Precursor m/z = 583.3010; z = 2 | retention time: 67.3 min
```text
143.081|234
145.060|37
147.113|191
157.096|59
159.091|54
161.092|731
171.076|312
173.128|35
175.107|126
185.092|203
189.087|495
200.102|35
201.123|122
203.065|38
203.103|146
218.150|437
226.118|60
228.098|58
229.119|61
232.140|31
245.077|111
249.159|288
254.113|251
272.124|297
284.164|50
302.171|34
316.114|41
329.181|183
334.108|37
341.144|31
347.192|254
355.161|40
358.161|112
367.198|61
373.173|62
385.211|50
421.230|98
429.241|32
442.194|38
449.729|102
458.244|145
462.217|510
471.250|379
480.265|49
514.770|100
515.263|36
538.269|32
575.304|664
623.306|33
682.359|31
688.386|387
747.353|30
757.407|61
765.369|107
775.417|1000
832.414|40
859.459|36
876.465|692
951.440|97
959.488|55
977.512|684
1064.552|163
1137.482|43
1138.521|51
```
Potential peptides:
1. TSTTSLIDEAK: secure
Modified residues: none
Molecular formula: C48H84N12O21
Precursor error: +0.0 ppm
Bond coverage: 10 of 10
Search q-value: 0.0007
From protein: diguanylate cyclase (Bd3766, Q6MGZ9)
Location: 29-39
Species: Bdellovibrio bacteriovorus
Neutral mass: 1164.587 Da
Specificity: one end was not made by the enzyme
Stretches of unproven order: none
Peaks accounted for:
147.11,y1
161.09,a2
171.08,b2-H2O
175.11,internal TT-CO
185.09,internal TT-H2O
189.09,b2
201.12,y2-NH3
203.10,internal TT
218.15,y2
229.12,internal ID
245.08,internal DE
272.12,b3-H2O
302.17,internal TSL
316.11,internal DEA
329.18,y3-H2O
347.19,y3
358.16,internal IDE
373.17,b4-H2O
462.22,y4
575.30,y5
688.39,y6
757.41,y7-H2O
775.42,y7
876.47,y8
977.51,y9
1064.55,y10

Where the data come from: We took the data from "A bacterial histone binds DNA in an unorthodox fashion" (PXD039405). Conditions of this sample: organism: Bdellovibrio bacteriovorus; material: cells; extract: whole cell extract; method: Q Exactive, HCD, 120 min gradient. Proteolytic enzyme: trypsin. The technique used to fragment the peptides was HCD.